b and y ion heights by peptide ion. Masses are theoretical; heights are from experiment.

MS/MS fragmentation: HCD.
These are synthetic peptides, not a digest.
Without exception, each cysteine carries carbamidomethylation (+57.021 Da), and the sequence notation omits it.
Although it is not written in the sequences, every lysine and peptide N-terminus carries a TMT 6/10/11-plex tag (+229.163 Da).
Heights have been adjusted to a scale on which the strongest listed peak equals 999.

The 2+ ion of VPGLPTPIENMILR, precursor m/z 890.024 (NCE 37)
1. m/z 175.119; i 110; annotation y1
2. m/z 288.203; i 20; annotation y2
3. m/z 329.239; i 899; annotation b1
4. m/z 401.287; i 20; annotation y3
5. m/z 426.291; i 10; annotation b2
6. m/z 483.313; i 100; annotation b3
7. m/z 493.279; i 60; annotation y8^2
8. m/z 532.328; i 20; annotation y4
9. m/z 543.802; i 10; annotation y9^2
10. m/z 592.329; i 10; annotation y10^2
11. m/z 596.397; i 170; annotation b4
12. m/z 646.370; i 140; annotation y5
13. m/z 725.908; i 40; annotation y13^2
14. m/z 775.413; i 40; annotation y6
15. m/z 794.497; i 80; annotation b6
16. m/z 888.497; i 20; annotation y7
17. m/z 985.550; i 180; annotation y8
18. m/z 1004.634; i 20; annotation b8
19. m/z 1086.598; i 30; annotation y9
20. m/z 1133.677; i 10; annotation b9
21. m/z 1183.650; i 420; annotation y10
22. m/z 1247.720; i 10; annotation b10
23. m/z 1296.734; i 20; annotation y11
24. m/z 1353.756; i 60; annotation y12
25. m/z 1378.760; i 10; annotation b11
26. m/z 1450.809; i 999; annotation y13

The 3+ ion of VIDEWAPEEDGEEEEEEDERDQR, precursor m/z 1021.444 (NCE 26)
1. m/z 175.119; i 70; annotation y1
2. m/z 287.656; i 70; annotation y4^2
3. m/z 303.178; i 999; annotation y2
4. m/z 329.239; i 100; annotation b1
5. m/z 352.178; i 430; annotation y5^2
6. m/z 409.691; i 80; annotation y6^2
7. m/z 442.323; i 40; annotation b2
8. m/z 474.212; i 60; annotation y7^2
9. m/z 538.734; i 80; annotation y8^2
10. m/z 557.350; i 240; annotation b3
11. m/z 603.255; i 80; annotation y9^2
12. m/z 667.776; i 60; annotation y10^2
13. m/z 686.392; i 100; annotation b4
14. m/z 703.348; i 30; annotation y5
15. m/z 732.298; i 60; annotation y11^2
16. m/z 825.330; i 679; annotation y13^2
17. m/z 872.472; i 90; annotation b5
18. m/z 882.843; i 70; annotation y14^2
19. m/z 943.509; i 210; annotation b6
20. m/z 947.365; i 70; annotation y15^2
21. m/z 1060.412; i 130; annotation y17^2
22. m/z 1095.931; i 90; annotation y18^2
23. m/z 1169.604; i 40; annotation b8
24. m/z 1188.970; i 50; annotation y19^2
25. m/z 1253.492; i 130; annotation y20^2
26. m/z 1311.005; i 50; annotation y21^2
27. m/z 1367.547; i 50; annotation y22^2
28. m/z 1380.578; i 529; annotation b21^2
29. m/z 1413.674; i 110; annotation b10

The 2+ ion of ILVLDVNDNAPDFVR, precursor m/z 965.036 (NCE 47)
1. m/z 175.119; i 619; annotation y1
2. m/z 274.187; i 80; annotation y2
3. m/z 343.254; i 999; annotation b1
4. m/z 421.256; i 619; annotation y3
5. m/z 456.338; i 749; annotation b2
6. m/z 536.283; i 30; annotation y4
7. m/z 555.407; i 330; annotation b3
8. m/z 633.336; i 120; annotation y5
9. m/z 668.491; i 70; annotation b4
10. m/z 704.373; i 80; annotation y6
11. m/z 783.518; i 300; annotation b5
12. m/z 818.416; i 210; annotation y7
13. m/z 882.586; i 20; annotation b6
14. m/z 933.442; i 10; annotation y8
15. m/z 1111.656; i 10; annotation b8
16. m/z 1146.554; i 60; annotation y10

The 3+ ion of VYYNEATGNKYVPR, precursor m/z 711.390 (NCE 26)
1. m/z 175.119; i 110; annotation y1
2. m/z 272.172; i 300; annotation y2
3. m/z 329.239; i 370; annotation b1
4. m/z 492.302; i 140; annotation b2
5. m/z 503.306; i 110; annotation y6^2
6. m/z 531.817; i 150; annotation y7^2
7. m/z 617.859; i 829; annotation y9^2
8. m/z 655.365; i 100; annotation b3
9. m/z 682.380; i 170; annotation y10^2
10. m/z 739.402; i 370; annotation y11^2
11. m/z 769.408; i 120; annotation b4
12. m/z 799.933; i 150; annotation b10^2
13. m/z 820.933; i 619; annotation y12^2
14. m/z 881.464; i 160; annotation b11^2
15. m/z 898.451; i 220; annotation b5
16. m/z 902.465; i 999; annotation y13^2
17. m/z 930.998; i 370; annotation b12^2
18. m/z 979.525; i 120; annotation b13^2

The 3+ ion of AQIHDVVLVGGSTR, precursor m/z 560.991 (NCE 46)
1. m/z 175.119; i 140; annotation y1
2. m/z 276.167; i 20; annotation y2
3. m/z 301.207; i 220; annotation b1
4. m/z 340.208; i 260; annotation b4^2
5. m/z 397.722; i 909; annotation b5^2
6. m/z 420.220; i 30; annotation y4
7. m/z 429.266; i 999; annotation b2
8. m/z 447.256; i 50; annotation b6^2
9. m/z 477.242; i 170; annotation y5
10. m/z 542.350; i 699; annotation b3
11. m/z 576.310; i 150; annotation y6
12. m/z 679.409; i 20; annotation b4
13. m/z 689.394; i 140; annotation y7
14. m/z 788.462; i 80; annotation y8
15. m/z 794.436; i 60; annotation b5
16. m/z 887.531; i 40; annotation y9
17. m/z 1002.558; i 20; annotation y10

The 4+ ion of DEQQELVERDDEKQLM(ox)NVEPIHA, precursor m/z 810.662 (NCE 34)
1. m/z 227.114; i 999; annotation y2
2. m/z 340.198; i 30; annotation y3
3. m/z 345.197; i 140; annotation b1
4. m/z 437.251; i 120; annotation y4
5. m/z 474.240; i 70; annotation b2
6. m/z 602.298; i 70; annotation b3
7. m/z 678.852; i 30; annotation b9^2
8. m/z 691.688; i 60; annotation b13^3
9. m/z 730.357; i 40; annotation b4
10. m/z 734.374; i 140; annotation b14^3
11. m/z 736.365; i 70; annotation b10^2
12. m/z 772.069; i 150; annotation b15^3
13. m/z 793.878; i 180; annotation b11^2
14. m/z 821.081; i 60; annotation b16^3
15. m/z 827.445; i 20; annotation y12^2
16. m/z 858.400; i 50; annotation b12^2
17. m/z 859.095; i 160; annotation b17^3
18. m/z 892.118; i 70; annotation b18^3
19. m/z 935.132; i 230; annotation b19^3
20. m/z 967.483; i 90; annotation b20^3
21. m/z 972.484; i 50; annotation b6
22. m/z 1005.178; i 70; annotation b21^3
23. m/z 1071.552; i 30; annotation b7
24. m/z 1200.595; i 30; annotation b8

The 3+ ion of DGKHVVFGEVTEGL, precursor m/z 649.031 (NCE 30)
1. m/z 132.102; i 230; annotation y1
2. m/z 189.123; i 290; annotation y2
3. m/z 318.166; i 40; annotation y3
4. m/z 345.197; i 80; annotation b1
5. m/z 380.242; i 10; annotation b3^2
6. m/z 419.214; i 50; annotation y4
7. m/z 448.771; i 230; annotation b4^2
8. m/z 498.306; i 390; annotation b5^2
9. m/z 547.840; i 559; annotation b6^2
10. m/z 621.374; i 270; annotation b7^2
11. m/z 649.885; i 589; annotation b8^2
12. m/z 714.406; i 999; annotation b9^2
13. m/z 763.940; i 460; annotation b10^2
14. m/z 814.464; i 170; annotation b11^2
15. m/z 878.985; i 110; annotation b12^2
16. m/z 896.535; i 50; annotation b4
17. m/z 907.496; i 80; annotation b13^2
18. m/z 995.604; i 10; annotation b5

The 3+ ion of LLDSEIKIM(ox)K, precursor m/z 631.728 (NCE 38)
1. m/z 343.254; i 646; annotation b1
2. m/z 376.276; i 305; annotation y1
3. m/z 456.338; i 256; annotation b2
4. m/z 497.330; i 37; annotation y4^2
5. m/z 523.311; i 85; annotation y2
6. m/z 553.872; i 97; annotation y5^2
7. m/z 571.365; i 999; annotation b3
8. m/z 618.393; i 24; annotation y6^2
9. m/z 629.395; i 670; annotation b7^2
10. m/z 636.395; i 85; annotation y3
11. m/z 658.397; i 110; annotation b4
12. m/z 661.910; i 183; annotation y7^2
13. m/z 685.937; i 231; annotation b8^2
14. m/z 719.423; i 37; annotation y8^2
15. m/z 759.454; i 146; annotation b9^2
16. m/z 775.965; i 73; annotation y9^2
17. m/z 787.440; i 305; annotation b5
18. m/z 900.524; i 122; annotation b6
19. m/z 1257.782; i 24; annotation b7
20. m/z 1517.901; i 97; annotation b9

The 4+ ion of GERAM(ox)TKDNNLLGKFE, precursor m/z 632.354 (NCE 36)
1. m/z 148.060; i 43; annotation y1
2. m/z 286.671; i 130; annotation b3^2
3. m/z 295.129; i 130; annotation y2
4. m/z 411.750; i 43; annotation y5^2
5. m/z 416.234; i 87; annotation b2
6. m/z 455.252; i 956; annotation b8^3
7. m/z 493.266; i 87; annotation b9^3
8. m/z 531.280; i 434; annotation b10^3
9. m/z 568.975; i 565; annotation b11^3
10. m/z 606.670; i 391; annotation b12^3
11. m/z 625.677; i 43; annotation b13^3
12. m/z 652.387; i 130; annotation y3
13. m/z 709.408; i 999; annotation y4
14. m/z 796.417; i 43; annotation b10^2
15. m/z 818.477; i 130; annotation y10^2
16. m/z 822.492; i 434; annotation y5
17. m/z 935.576; i 43; annotation y6
18. m/z 1163.662; i 87; annotation y8

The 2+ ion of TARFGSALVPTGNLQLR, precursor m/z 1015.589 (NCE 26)
1. m/z 175.119; i 999; annotation y1
2. m/z 288.203; i 80; annotation y2
3. m/z 331.218; i 150; annotation b1
4. m/z 402.255; i 70; annotation b2
5. m/z 416.262; i 60; annotation y3
6. m/z 529.346; i 60; annotation y4
7. m/z 558.356; i 250; annotation b3
8. m/z 566.837; i 90; annotation b9^2
9. m/z 694.398; i 100; annotation b12^2
10. m/z 700.410; i 70; annotation y6
11. m/z 705.424; i 140; annotation b4
12. m/z 751.420; i 380; annotation b13^2
13. m/z 807.962; i 270; annotation b14^2
14. m/z 849.478; i 90; annotation b6
15. m/z 850.484; i 180; annotation y16^2
16. m/z 871.991; i 480; annotation b15^2
17. m/z 898.510; i 609; annotation y8
18. m/z 920.515; i 160; annotation b7
19. m/z 928.533; i 360; annotation b16^2
20. m/z 997.579; i 450; annotation y9
21. m/z 1033.599; i 180; annotation b8
22. m/z 1110.663; i 100; annotation y10
23. m/z 1132.668; i 809; annotation b9
24. m/z 1181.700; i 60; annotation y11
25. m/z 1268.732; i 70; annotation y12
26. m/z 1325.754; i 270; annotation y13
27. m/z 1330.768; i 90; annotation b11
28. m/z 1387.790; i 60; annotation b12
29. m/z 1472.822; i 430; annotation y14
30. m/z 1501.832; i 110; annotation b13
31. m/z 1614.917; i 80; annotation b14
32. m/z 1742.975; i 80; annotation b15
33. m/z 1856.059; i 270; annotation b16

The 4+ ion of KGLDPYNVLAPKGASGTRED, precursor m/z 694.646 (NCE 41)
1. m/z 294.218; i 20; annotation b1^2
2. m/z 322.728; i 50; annotation b2^2
3. m/z 379.270; i 60; annotation b3^2
4. m/z 436.784; i 999; annotation b4^2
5. m/z 485.310; i 40; annotation b5^2
6. m/z 566.842; i 40; annotation b6^2
7. m/z 623.863; i 160; annotation b7^2
8. m/z 659.352; i 30; annotation y11^2
9. m/z 673.398; i 40; annotation b8^2
10. m/z 715.894; i 30; annotation y12^2
11. m/z 765.428; i 10; annotation y13^2
12. m/z 792.348; i 20; annotation y8
13. m/z 822.449; i 10; annotation y14^2
14. m/z 872.561; i 30; annotation b4
15. m/z 952.507; i 30; annotation y16^2
16. m/z 1246.659; i 30; annotation y10
17. m/z 1317.696; i 10; annotation y11